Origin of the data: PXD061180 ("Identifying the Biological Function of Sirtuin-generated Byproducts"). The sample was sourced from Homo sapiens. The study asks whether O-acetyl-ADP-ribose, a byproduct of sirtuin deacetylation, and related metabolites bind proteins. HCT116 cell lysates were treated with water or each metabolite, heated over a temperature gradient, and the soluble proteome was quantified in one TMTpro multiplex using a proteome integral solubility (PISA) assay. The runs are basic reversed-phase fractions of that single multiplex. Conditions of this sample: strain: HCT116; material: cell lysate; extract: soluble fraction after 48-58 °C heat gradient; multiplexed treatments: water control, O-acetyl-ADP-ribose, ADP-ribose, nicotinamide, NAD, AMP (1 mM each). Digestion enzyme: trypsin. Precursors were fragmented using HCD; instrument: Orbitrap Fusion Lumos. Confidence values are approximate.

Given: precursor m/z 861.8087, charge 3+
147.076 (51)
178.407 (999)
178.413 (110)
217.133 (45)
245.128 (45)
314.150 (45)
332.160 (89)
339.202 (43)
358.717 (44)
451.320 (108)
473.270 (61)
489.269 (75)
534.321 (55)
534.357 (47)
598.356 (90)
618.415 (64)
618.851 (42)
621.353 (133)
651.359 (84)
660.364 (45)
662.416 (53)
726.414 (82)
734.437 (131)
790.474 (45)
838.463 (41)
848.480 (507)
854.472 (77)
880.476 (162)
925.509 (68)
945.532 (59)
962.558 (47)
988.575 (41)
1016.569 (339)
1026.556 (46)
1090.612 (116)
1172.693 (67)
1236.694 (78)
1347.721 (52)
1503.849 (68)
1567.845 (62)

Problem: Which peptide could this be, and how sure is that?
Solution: (tmtpro)-TQSLNPAPFSPLTAQQM(ox)K(tmtpro) (confidence 0.99)

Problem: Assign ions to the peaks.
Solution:
b5+ 848.480
b7+ 1016.569
b3+ 621.353
b4+ 734.437
y1+ 451.320
y2+ 598.356
internal PFS 332.160
y3+ 726.414
y8+ 1236.694
y4+ 854.472
y11-CH4SO+ 1503.849
y5+ 925.509
y8-CH4SO+ 1172.693
y11+ 1567.845
b6+ 945.532
b2+ 534.321
y3-CH4SO+ 662.416
b10+ 1347.721
y2-CH4SO+ 534.357
y6-CH4SO+ 962.558
y6+ 1026.556
internal PFS-H2O 314.150
internal PF 245.128
y4-CH4SO+ 790.474
internal PF-CO 217.133
y8++ 618.851
a7+ 988.575

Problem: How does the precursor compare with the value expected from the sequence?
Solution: The mass error is +0.7 ppm, as the calculated m/z is 861.8081.

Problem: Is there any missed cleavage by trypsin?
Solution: Missed sites: 0.